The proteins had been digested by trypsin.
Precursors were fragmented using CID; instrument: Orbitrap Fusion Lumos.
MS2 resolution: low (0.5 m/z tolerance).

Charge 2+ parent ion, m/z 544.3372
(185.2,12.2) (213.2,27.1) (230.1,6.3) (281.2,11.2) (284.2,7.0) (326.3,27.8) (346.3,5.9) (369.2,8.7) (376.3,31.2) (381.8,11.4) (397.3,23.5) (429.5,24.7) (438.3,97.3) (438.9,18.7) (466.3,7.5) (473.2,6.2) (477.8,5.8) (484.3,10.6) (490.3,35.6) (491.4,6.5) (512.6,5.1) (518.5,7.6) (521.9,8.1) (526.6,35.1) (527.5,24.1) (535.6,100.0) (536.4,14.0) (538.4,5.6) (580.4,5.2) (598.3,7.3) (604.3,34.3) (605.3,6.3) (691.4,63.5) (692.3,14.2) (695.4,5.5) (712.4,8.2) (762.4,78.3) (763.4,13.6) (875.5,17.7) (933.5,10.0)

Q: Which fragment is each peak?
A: {"y_1": 376.3, "y_2": 490.3, "y_3": 604.3, "y_4": 691.4, "y_4^2": 346.3, "y_5": 762.4, "y_5^2": 381.8, "y_6": 875.5, "y_6^2": 438.3, "b_2": 213.2, "b_3": 326.3, "b_4": 397.3, "b_5": 484.3, "b_6": 598.3, "b_7": 712.4, "y_2-NH3": 473.2, "b_5-H2O": 466.3, "b_6-H2O": 580.4, "b_7-NH3": 695.4, "a_2": 185.2, "p-H2O^2": 535.6, "y_2+i": 491.4, "y_3+i": 605.3, "y_4+i": 692.3, "y_5+i": 763.4}

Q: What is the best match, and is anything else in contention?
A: VLIASNNK[TMT6plex]
Confidence in the match: 99%

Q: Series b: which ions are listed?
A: b2, b3, b4, b5, b6 and b7.

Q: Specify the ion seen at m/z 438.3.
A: The peak at m/z 438.3 belongs to y_6^2, i.e. the last 6 residues (IASNNK), charge 2+.